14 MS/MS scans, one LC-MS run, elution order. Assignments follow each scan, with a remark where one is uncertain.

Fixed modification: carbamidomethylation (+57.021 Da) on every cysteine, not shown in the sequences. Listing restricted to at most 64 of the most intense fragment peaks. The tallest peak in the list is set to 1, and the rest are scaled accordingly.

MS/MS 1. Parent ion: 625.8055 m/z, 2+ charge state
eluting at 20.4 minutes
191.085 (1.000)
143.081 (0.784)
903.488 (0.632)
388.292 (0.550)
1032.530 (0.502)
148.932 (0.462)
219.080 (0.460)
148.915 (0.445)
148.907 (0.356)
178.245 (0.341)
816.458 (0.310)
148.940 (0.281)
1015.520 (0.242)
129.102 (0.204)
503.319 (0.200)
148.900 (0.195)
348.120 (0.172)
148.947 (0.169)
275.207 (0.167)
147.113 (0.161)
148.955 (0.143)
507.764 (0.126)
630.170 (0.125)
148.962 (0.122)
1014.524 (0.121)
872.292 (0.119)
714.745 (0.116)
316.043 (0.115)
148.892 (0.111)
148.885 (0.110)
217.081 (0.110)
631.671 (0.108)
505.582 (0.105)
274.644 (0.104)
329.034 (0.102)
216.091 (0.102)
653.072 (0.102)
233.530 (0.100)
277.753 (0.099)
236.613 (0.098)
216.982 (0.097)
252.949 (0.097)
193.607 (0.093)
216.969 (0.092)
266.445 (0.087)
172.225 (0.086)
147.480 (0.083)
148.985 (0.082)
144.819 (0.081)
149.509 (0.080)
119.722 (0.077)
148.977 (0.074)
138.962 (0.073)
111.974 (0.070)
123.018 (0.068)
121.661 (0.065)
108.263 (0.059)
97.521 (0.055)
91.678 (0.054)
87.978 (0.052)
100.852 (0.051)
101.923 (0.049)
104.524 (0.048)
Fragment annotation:
mz,ion
147.113,y1
275.207,y2
388.292,y3
503.319,y4
816.458,y8
903.488,y9
1032.530,y10
219.080,b2
348.120,b3
129.102,y1-18
1014.524,y10-18
507.764,y10-18(2+)
191.085,a2
217.081,ES internal
Peptide matches: {"SMESGANAN(deam)LKK": 0.98}
Chemical formula: C50H87N15O20S
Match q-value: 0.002

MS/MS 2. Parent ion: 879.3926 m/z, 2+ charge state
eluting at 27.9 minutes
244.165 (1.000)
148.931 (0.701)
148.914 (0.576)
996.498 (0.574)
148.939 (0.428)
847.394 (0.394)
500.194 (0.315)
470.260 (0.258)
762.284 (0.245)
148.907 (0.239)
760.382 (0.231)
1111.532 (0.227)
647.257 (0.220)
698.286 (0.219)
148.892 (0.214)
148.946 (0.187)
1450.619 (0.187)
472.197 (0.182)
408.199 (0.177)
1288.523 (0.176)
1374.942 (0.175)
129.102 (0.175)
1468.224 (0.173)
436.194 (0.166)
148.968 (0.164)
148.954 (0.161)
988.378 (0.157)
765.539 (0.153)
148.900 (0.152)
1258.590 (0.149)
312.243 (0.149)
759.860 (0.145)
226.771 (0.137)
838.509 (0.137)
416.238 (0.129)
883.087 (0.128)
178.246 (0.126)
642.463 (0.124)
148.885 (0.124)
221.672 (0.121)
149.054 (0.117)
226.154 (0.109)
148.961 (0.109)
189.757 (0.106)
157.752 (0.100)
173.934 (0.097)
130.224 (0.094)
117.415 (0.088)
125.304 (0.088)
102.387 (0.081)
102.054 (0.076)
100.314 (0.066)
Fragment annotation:
mz,ion
244.165,y2
470.260,y4
996.498,y9
1111.532,y10
1258.590,y11
500.194,b5
647.257,b6
762.284,b7
988.378,b9
1288.523,b12
129.102,y1-18
226.154,y2-18
436.194,b5-64
698.286,b7-64
1450.619,b14-64
472.197,a5
847.394,prec-64(2+)
102.054,imm E
Peptide matches: {"ASM(ox)GHFDPESVNPEPK": 0.85}
Chemical formula: C75H112N20O27S
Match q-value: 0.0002

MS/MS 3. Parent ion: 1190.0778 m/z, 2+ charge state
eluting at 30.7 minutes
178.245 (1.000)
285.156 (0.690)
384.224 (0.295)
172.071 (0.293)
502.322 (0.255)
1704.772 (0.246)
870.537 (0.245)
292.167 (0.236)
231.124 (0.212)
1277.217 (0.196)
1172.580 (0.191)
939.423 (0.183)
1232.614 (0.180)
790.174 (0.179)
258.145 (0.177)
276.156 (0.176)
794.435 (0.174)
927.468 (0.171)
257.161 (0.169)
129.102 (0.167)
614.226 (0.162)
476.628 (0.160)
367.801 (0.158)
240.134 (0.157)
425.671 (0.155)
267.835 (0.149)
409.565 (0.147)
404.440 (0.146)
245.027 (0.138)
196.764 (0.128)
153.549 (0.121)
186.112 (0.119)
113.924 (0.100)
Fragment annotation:
mz,ion
276.156,y2
502.322,y4
1232.614,y11
1704.772,y15
172.071,b2
285.156,b3
384.224,b4
927.468,b8
939.423,b17(2+)
129.102,y1-18
258.145,y2-18
794.435,b7-18
257.161,a3
292.167,YK internal
Peptide matches: {"GNIVYKHN(deam)GYTEGAENELIEK": 0.90}
Chemical formula: C104H159N27O37
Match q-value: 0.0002

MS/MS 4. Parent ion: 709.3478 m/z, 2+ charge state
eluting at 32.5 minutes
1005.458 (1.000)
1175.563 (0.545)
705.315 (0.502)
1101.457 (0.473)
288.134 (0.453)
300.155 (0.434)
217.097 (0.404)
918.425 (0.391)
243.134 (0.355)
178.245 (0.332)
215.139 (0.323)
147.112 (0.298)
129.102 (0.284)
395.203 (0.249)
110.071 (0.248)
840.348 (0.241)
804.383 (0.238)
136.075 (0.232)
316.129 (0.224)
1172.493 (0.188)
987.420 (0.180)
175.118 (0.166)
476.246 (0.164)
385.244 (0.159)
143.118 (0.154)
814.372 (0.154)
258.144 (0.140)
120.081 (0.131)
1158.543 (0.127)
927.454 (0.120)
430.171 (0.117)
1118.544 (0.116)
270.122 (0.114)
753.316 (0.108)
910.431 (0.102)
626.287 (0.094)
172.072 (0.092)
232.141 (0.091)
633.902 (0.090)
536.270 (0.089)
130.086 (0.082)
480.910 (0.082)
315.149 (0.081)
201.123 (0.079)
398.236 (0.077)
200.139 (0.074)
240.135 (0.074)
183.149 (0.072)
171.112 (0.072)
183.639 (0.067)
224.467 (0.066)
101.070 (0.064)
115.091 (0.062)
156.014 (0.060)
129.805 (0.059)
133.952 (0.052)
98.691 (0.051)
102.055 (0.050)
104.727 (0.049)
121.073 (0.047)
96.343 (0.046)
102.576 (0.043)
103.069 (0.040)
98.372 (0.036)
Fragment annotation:
mz,ion
175.118,y1
232.141,y2
476.246,y4
705.315,y6
804.383,y7
918.425,y8
1005.458,y9
1118.544,y10
1175.563,y11
243.134,b2
300.155,b3
1158.543,y11-17
215.139,a2
240.135,GIS-18 internal
258.144,GIS internal
102.055,imm E
Peptide matches: {"LEGISNVNDE(me)TGR": 0.85}
Chemical formula: C57H96N18O24
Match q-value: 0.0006

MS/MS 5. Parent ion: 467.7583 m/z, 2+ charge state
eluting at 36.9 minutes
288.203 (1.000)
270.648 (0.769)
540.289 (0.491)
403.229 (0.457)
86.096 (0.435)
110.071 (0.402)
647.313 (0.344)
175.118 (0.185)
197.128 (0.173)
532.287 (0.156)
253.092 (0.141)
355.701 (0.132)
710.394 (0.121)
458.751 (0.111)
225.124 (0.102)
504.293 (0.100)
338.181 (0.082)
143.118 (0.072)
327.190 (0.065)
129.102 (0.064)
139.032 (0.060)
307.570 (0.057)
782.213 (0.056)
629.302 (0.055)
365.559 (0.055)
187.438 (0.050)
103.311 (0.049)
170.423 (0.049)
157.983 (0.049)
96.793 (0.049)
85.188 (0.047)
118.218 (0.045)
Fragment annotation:
mz,ion
175.118,y1
288.203,y2
403.229,y3
540.289,y4
270.648,y4(2+)
327.190,y5(2+)
710.394,y6
355.701,y6(2+)
225.124,b2
532.287,b5
647.313,b6
629.302,b6-18
197.128,a2
504.293,a5
458.751,prec-18(2+)
253.092,HD internal
86.096,imm L/I
110.071,imm H
Peptide matches: {"(pyro)-ELGLHDLR": 0.70}

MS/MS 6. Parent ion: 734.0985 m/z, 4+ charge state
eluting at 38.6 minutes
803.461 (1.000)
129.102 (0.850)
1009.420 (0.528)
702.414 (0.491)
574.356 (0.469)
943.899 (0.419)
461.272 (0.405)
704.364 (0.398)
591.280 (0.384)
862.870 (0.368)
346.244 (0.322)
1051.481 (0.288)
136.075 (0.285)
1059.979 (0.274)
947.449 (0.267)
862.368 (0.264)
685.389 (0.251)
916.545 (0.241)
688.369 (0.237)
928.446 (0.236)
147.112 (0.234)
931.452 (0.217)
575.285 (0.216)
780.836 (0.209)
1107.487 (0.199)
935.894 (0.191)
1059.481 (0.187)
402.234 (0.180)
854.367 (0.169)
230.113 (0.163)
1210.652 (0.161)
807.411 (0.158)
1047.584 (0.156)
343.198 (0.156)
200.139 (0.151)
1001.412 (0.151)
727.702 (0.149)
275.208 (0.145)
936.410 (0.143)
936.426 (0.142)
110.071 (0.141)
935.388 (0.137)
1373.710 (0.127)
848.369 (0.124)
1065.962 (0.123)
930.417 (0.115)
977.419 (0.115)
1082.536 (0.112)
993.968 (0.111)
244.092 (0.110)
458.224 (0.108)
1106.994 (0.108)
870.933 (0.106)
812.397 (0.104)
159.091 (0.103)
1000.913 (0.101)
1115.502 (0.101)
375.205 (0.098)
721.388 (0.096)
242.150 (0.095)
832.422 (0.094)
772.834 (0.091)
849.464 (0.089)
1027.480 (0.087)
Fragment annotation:
mz,ion
147.112,y1
275.208,y2
346.244,y3
461.272,y4
574.356,y5
702.414,y6
803.461,y7
402.234,y7(2+)
916.545,y8
1047.584,y9
1210.652,y10
1373.710,y11
870.933,y14(2+)
928.446,y15(2+)
993.968,y16(2+)
1051.481,y17(2+)
1115.502,y18(2+)
375.205,b3
591.280,b5
704.364,b6
832.422,b7
947.449,b8
780.836,b13(2+)
862.368,b14(2+)
943.899,b15(2+)
1009.420,b16(2+)
1065.962,b17(2+)
129.102,y1-18
685.389,y6-17
343.198,y6-17(2+)
1106.994,y18-17(2+)
930.417,b8-17
935.388,b15-17(2+)
1000.913,b16-17(2+)
1107.487,b18-18(2+)
200.139,AK internal
230.113,TQ internal
242.150,LQ internal
244.092,QD internal
458.224,SELQ internal
110.071,imm H
136.075,imm Y
862.870,b14(2+) isotope
935.894,b15-17(2+) isotope
1001.412,b16-17(2+) isotope
Peptide matches: {"KVM(ox)SELQDMDE(me)SHYYMITQLDAKK": 0.85}
Chemical formula: C126H201N31O43S3
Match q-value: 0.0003

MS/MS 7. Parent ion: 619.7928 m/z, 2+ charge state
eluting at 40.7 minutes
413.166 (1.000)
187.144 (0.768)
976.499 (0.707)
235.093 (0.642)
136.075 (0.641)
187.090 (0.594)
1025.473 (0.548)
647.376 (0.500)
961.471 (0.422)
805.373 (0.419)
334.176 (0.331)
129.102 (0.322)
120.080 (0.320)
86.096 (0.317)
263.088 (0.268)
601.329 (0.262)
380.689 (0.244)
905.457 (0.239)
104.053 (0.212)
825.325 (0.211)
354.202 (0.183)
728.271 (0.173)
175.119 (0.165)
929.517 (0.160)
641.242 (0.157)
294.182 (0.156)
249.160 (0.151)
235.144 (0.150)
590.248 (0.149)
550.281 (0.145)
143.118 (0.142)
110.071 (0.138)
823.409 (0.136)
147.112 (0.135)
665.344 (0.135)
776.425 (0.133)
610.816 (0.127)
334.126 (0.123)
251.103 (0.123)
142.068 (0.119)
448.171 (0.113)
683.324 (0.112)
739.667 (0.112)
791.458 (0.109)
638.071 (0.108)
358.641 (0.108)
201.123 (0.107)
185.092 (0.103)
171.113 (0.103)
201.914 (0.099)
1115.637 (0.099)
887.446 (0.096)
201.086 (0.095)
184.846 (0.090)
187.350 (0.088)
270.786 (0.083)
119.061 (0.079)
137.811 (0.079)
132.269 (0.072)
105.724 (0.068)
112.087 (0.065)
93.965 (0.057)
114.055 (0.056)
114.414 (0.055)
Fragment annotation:
mz,ion
147.112,y1
294.182,y2
647.376,y5
776.425,y6
905.457,y7
976.499,y8
263.088,b2
334.126,b3
129.102,y1-18
887.446,y7-18
235.093,a2
354.202,PE(me)L internal
86.096,imm L/I
104.053,imm M
120.080,imm F
Peptide matches: {"MMAEEPE(me)LFK": 0.85}
Chemical formula: C55H87N11O17S2
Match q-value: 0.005

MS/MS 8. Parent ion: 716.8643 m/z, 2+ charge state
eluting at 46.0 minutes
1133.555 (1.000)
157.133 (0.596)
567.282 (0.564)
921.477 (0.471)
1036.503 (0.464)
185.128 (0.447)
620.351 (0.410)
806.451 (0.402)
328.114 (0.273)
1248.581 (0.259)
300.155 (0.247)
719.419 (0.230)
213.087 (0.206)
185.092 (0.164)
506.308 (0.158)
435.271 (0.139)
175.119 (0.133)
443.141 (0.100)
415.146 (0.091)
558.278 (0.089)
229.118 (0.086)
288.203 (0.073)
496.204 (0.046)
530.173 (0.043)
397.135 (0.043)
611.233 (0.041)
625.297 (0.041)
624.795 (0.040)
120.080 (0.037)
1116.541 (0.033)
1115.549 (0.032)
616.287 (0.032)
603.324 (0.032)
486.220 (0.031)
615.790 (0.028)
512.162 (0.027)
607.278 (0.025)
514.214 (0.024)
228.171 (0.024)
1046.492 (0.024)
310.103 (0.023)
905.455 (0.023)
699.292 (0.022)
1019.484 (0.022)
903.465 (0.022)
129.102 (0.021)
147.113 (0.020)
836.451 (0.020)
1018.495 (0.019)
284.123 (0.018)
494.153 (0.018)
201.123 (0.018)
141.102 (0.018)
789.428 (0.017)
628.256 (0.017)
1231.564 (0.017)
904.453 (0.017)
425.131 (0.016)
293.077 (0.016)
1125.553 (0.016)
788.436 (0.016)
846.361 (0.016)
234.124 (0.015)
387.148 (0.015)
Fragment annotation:
mz,ion
175.119,y1
288.203,y2
435.271,y3
506.308,y4
620.351,y5
719.419,y6
806.451,y7
921.477,y8
1036.503,y9
1133.555,y10
567.282,y10(2+)
1248.581,y11
624.795,y11(2+)
185.128,b2
300.155,b3
603.324,y5-17
788.436,y7-18
789.428,y7-17
903.465,y8-18
904.453,y8-17
1018.495,y9-18
1019.484,y9-17
1115.549,y10-18
1116.541,y10-17
558.278,y10-18(2+)
1231.564,y11-17
615.790,y11-18(2+)
616.287,y11-17(2+)
157.133,a2
185.092,DP-28 internal
201.123,LD-28 internal
213.087,DP internal
229.118,LD internal
328.114,DPD internal
415.146,PDDS internal
443.141,DPDD internal
514.214,PDDSV internal
628.256,PDDSVN internal
120.080,imm F
625.297,y11(2+) isotope
Peptide matches: {"ALDPDDSVNAFLR": 0.90}
Chemical formula: C62H97N17O22
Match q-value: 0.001

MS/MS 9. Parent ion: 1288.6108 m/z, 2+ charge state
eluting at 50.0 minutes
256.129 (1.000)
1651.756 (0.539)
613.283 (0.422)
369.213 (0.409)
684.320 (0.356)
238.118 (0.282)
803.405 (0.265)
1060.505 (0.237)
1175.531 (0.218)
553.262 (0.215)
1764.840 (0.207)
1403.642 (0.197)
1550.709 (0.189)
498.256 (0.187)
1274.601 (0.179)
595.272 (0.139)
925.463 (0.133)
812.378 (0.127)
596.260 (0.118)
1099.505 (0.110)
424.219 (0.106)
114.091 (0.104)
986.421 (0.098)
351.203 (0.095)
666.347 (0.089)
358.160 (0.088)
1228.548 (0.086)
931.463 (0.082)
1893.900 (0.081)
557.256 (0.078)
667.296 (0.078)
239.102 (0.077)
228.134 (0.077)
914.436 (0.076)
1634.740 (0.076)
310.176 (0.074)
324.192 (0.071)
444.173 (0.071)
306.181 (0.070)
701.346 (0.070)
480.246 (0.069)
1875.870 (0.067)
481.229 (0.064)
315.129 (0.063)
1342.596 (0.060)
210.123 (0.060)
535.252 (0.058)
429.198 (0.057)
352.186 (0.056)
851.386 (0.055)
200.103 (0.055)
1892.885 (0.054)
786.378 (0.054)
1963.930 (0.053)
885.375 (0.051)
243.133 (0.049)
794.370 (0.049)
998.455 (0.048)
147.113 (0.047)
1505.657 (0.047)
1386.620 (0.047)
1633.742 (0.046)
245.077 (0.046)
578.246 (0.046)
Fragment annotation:
mz,ion
147.113,y1
310.176,y2
424.219,y3
553.262,y4
666.347,y5
803.405,y6
931.463,y7
1060.505,y8
1175.531,y9
1274.601,y10
1403.642,y11
1550.709,y12
1651.756,y13
1764.840,y14
1892.885,y15
1963.930,y16
256.129,b2
369.213,b3
498.256,b4
613.283,b5
684.320,b6
812.378,b7
925.463,b8
535.252,y4-18
786.378,y6-17
914.436,y7-17
1386.620,y11-17
1633.742,y13-18
1634.740,y13-17
1875.870,y15-17
238.118,b2-18
239.102,b2-17
351.203,b3-18
352.186,b3-17
480.246,b4-18
481.229,b4-17
595.272,b5-18
596.260,b5-17
667.296,b6-17
794.370,b7-18
114.091,a1
228.134,a2
200.103,AQ internal
243.133,IE internal
245.077,ED internal
315.129,DAQ internal
358.160,IED internal
429.198,IEDA internal
444.173,EDAQ internal
1893.900,y15 isotope
Peptide matches: {"(ac)-VNIEDAQITFEVDEQHIENYK": 0.80}

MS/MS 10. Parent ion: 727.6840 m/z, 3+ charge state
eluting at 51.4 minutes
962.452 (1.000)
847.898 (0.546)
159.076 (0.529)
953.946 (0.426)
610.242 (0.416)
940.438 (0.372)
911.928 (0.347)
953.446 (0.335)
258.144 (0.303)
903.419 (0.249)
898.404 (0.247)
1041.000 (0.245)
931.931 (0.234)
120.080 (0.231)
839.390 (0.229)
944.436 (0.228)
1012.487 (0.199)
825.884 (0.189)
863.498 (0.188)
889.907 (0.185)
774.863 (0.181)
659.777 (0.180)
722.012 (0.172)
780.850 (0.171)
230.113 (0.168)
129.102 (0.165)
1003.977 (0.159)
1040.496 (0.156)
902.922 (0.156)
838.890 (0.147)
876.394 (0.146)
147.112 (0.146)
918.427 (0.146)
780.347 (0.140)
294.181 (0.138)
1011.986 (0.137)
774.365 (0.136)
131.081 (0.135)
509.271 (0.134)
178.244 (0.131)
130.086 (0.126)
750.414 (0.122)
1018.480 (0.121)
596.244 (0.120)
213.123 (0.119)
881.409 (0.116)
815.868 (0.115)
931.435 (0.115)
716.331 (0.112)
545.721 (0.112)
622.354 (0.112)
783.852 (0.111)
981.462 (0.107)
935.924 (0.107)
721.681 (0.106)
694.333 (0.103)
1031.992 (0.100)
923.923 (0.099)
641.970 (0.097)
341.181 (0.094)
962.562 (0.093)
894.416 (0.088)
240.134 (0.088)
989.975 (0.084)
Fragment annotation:
mz,ion
147.112,y1
294.181,y2
509.271,y4
622.354,y5
750.414,y6
863.498,y7
962.562,y8
774.365,y13(2+)
847.898,y14(2+)
911.928,y15(2+)
962.452,y16(2+)
641.970,y16(3+)
1011.986,y17(2+)
1040.496,y18(2+)
159.076,b2
258.144,b3
129.102,y1-18
130.086,y1-17
838.890,y14-18(2+)
839.390,y14-17(2+)
902.922,y15-18(2+)
903.419,y15-17(2+)
953.446,y16-18(2+)
953.946,y16-17(2+)
1031.992,y18-17(2+)
240.134,b3-18
341.181,b4-18
131.081,a2
721.681,prec-18(3+)
722.012,prec-17(3+)
230.113,TQ internal
120.080,imm F
774.863,y13(2+) isotope
1012.487,y17(2+) isotope
1041.000,y18(2+) isotope
Peptide matches: {"TGVTQFTSTEEVLQLTNFK with a calcium ion in place of two protons (+37.947 Da) (unlocalised)": 0.90}

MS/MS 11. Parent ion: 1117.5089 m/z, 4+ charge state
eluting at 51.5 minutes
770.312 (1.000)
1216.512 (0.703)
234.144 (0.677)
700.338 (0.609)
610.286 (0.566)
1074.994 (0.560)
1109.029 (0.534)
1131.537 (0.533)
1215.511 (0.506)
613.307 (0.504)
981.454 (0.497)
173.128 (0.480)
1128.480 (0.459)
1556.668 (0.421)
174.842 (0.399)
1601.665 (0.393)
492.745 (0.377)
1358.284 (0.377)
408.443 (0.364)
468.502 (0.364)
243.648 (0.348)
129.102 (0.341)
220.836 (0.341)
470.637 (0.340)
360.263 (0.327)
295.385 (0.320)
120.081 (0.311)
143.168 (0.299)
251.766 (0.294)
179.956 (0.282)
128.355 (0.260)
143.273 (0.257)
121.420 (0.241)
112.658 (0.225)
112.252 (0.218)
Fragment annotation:
mz,ion
610.286,y5
770.312,y6
1128.480,y9
1215.511,y10
613.307,b6
700.338,b7
981.454,b18(2+)
129.102,y1-18
120.081,b2-17(2+)
1216.512,y10 isotope
Peptide matches: {"RVGANDSPTSQVDNDNKYWITQGQAMFNLSNMLCGYNEK selected as M+1": 0.55}

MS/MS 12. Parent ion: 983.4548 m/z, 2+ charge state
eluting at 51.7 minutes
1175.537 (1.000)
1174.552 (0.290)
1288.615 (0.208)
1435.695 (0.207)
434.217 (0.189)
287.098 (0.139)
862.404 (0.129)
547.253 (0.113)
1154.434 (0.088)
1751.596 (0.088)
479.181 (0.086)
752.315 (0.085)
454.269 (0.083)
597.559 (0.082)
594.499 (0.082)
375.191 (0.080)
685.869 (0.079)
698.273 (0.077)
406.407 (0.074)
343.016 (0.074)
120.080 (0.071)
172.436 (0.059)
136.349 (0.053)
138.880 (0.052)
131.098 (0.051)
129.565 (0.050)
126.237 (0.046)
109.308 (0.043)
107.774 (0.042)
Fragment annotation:
mz,ion
434.217,y3
862.404,y7
1288.615,y11
1435.695,y12
287.098,b3
1175.537,b11
120.080,imm F
Peptide matches: {"GNDLMFIPTDAQ(deam)IDQMR": 0.85}
Chemical formula: C83H132N22O29S2
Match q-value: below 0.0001

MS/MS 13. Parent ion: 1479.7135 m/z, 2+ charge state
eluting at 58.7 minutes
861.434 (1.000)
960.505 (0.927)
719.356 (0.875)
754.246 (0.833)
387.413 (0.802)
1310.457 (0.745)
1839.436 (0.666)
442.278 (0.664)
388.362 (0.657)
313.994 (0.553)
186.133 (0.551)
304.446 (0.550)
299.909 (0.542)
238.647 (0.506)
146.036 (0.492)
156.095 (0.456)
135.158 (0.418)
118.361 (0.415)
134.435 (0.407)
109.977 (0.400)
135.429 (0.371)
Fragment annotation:
mz,ion
719.356,y6
861.434,y8
960.505,y9
Peptide matches: {"YSITWEM(ox)QNLSASLEEVVAASEVEQK selected as M+1": 0.40, "YSITW(ox)EMQNLSASLEEVVAASEVEQK selected as M+1": 0.15}
The site of the modification is ambiguous.

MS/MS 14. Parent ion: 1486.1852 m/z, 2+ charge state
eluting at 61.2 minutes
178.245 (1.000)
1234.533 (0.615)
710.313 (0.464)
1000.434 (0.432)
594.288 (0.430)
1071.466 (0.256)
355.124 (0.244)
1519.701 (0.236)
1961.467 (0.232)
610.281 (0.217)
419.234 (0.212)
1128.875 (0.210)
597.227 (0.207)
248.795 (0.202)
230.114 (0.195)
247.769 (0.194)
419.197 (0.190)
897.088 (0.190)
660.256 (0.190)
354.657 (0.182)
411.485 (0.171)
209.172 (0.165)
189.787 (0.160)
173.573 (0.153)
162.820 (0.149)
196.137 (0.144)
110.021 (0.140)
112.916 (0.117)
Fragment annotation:
mz,ion
594.288,y5
1000.434,y8
1071.466,y9
1234.533,y10
1519.701,y13
355.124,b3-18
597.227,b5-18
710.313,b6-18
230.114,a2
Peptide matches: {"EQDQNLTEIAYFATIYAYQN(deam)NDFAK": 0.55}

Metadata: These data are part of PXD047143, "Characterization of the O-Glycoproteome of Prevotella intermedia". Sampled organism(s): Prevotella intermedia ATCC 25611 = DSM 20706. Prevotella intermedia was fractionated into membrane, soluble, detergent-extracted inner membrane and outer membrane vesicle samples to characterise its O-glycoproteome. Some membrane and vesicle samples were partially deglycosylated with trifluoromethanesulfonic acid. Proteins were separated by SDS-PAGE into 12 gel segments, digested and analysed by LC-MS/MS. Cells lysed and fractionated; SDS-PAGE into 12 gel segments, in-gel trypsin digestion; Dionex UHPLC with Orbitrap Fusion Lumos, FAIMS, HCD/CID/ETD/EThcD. Sample details: strain: ATCC 25611. Enzymatic digestion was performed using trypsin. MS instrument: Orbitrap Fusion Lumos.